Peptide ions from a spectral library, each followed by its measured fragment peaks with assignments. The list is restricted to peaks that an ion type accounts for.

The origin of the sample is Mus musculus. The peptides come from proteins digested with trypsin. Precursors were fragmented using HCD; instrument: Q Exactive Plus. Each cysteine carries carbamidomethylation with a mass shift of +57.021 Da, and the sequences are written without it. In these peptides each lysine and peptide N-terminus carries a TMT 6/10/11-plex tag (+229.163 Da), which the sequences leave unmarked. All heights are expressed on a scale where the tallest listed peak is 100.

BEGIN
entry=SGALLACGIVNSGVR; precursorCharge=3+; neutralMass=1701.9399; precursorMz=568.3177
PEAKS
133.042/24 imm C(cam); 143.117/6 internal-GI-CO; 158.092/5 y1-NH3; 171.112/2 internal-GI; 175.118/18 y1; 190.064/2 internal-CG-CO; 202.081/4 internal-NS; 214.118/3 internal-VN; 218.058/11 internal-CG; 230.169/8 whole tag
232.074/4 internal-AC; 244.128/2 internal-SGV; 257.159/3 y2-NH3; 259.102/3 internal-NSG; 289.095/4 internal-ACG; 314.181/3 y3-NH3; 317.201/3 b1; 331.142/10 internal-CGI; 331.207/5 y3; 358.170/3 internal-VNSG
374.222/5 b2; 401.212/4 y4-NH3; 417.264/9 a3; 418.239/9 y4; 445.259/52 b3; 515.254/7 y5-NH3; 530.348/15 a4; 532.281/26 y5; 558.342/100 b4; 614.322/3 y6-NH3
631.349/46 y6; 643.430/6 a5; 671.425/50 b5; 742.462/19 b6; 744.429/9 y7; 784.427/2 y8-NH3; 801.453/33 y8; 874.498/3 a7; 902.489/5 b7; 944.457/2 y9-NH3
959.512/11 b8; 961.482/16 y9; 1032.521/6 y10
END
ID confidence: 99%

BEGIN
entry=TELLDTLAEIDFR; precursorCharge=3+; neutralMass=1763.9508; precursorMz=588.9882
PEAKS
102.055/3 imm E; 120.080/12 imm F; 157.133/3 internal-LA-CO; 158.092/7 y1-NH3; 173.091/7 internal-AE-CO; 175.118/18 y1; 185.128/3 internal-LA; 187.143/8 internal-TL-CO; 189.086/4 internal-DT-CO; 197.128/4 internal-TL-H2O
199.070/7 internal-DT-H2O; 201.086/10 internal-AE; 215.138/5 internal-TL; 217.081/5 internal-DT; 229.117/6 internal-LD; 230.169/13 whole tag; 235.107/6 internal-DF-CO; 263.102/2 internal-DF; 305.159/11 y2-NH3; 314.169/2 internal-LAE
322.186/100 y2; 331.216/5 b1; 420.185/4 y3-NH3; 429.196/2 internal-AEID; 432.263/4 a2; 437.212/7 y3; 460.258/36 b2; 545.348/8 a3; 550.296/12 y4; 555.330/2 b3-H2O
573.342/50 b3; 658.433/3 a4; 661.325/2 y5-H2O; 679.337/16 y5; 686.425/22 b4; 750.374/34 y6; 801.451/40 b5; 863.456/4 y7; 874.502/2 a6; 884.487/19 b6-H2O
902.498/16 b6; 964.502/2 y8
END
ID confidence: 99%

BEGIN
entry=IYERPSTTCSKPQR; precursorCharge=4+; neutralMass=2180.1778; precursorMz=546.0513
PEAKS
112.087/14 imm R-NH3; 136.076/15 imm Y; 158.093/13 y1-NH3; 175.119/55 y1; 230.170/100 whole tag; 315.258/11 a1; 343.254/27 b1; 383.203/15 y3-NH3; 396.234/26 b4^2+; 400.230/14 y3
506.318/16 b2; 516.283/8 y11^3+; 553.302/8 y7^2+; 594.658/20 b11^3+; 603.827/7 y8^2+; 635.359/15 b3; 647.343/12 y9^2+; 669.694/10 b13^3+; 695.869/37 y10^2+; 774.437/9 b4-NH3
END
ID confidence: 99%